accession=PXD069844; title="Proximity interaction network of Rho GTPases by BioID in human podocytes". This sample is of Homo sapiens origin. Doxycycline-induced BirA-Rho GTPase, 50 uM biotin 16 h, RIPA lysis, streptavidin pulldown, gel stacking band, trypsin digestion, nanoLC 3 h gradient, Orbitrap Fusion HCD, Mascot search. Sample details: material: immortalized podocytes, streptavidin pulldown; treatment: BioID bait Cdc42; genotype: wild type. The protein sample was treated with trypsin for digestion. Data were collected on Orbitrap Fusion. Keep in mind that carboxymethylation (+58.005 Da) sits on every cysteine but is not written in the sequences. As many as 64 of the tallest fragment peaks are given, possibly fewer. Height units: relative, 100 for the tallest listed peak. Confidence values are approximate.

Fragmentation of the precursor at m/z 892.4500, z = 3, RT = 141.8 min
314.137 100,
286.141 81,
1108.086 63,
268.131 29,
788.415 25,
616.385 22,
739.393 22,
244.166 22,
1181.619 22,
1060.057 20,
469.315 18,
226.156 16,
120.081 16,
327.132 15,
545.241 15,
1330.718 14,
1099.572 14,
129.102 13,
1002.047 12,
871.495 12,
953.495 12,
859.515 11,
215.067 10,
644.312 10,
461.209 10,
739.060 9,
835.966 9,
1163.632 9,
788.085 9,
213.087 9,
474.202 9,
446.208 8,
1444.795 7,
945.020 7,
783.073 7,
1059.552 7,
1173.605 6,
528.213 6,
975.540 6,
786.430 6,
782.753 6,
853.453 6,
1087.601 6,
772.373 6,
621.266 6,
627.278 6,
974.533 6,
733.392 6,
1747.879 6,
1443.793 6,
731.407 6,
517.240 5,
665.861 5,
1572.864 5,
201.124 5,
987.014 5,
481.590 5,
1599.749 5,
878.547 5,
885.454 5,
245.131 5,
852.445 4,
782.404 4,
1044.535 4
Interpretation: (fo)-EGVFPDNFAVQINELDKDFPKPK
Chance of being right: 90%
Lower-ranked matches: none found
PTMs: formylation on the N-terminus | Precursor error: +0.1 ppm | Bond coverage: 18 of 22 | From protein: CD2-associated protein (CD2AP, Q9Y5K6) | Observed mass: 2674.328 Da | Order not shown by the fragments: E1-G2, N13-E14, P20-K21, P22-K23
Explained peaks: 314.14 [b3]; 286.14 [a3]; 1108.09 [y19++]; 788.42 [y20+++ isotope]; 616.39 [y5]; 244.17 [y2]; 1181.62 [y20++]; 469.32 [y4]; 226.16 [y2-H2O]; 120.08 [imm. F]; 327.13 [internal-PDN]; 545.24 [internal-PDNFA]; 1330.72 [y11]; 1099.57 [y19-NH3++]; 129.10 [y1-H2O]; 1002.05 [y17++]; 871.50 [y15++]; 859.52 [y7]; 215.07 [b2]; 644.31 [internal-PDNFAV]; 461.21 [b4]; 835.97 [y14++]; 788.09 [y20+++]; 213.09 [internal-PD]; 474.20 [internal-FPDN]; 1444.80 [y12 isotope]; 945.02 [y16++]; 1059.55 [y18++]; 975.54 [y8 isotope]; 786.43 [y13++]; 1087.60 [y9]; 974.53 [y8]; 1443.79 [y12]; 731.41 [y6]; 665.86 [y11++]; 245.13 [internal-FP]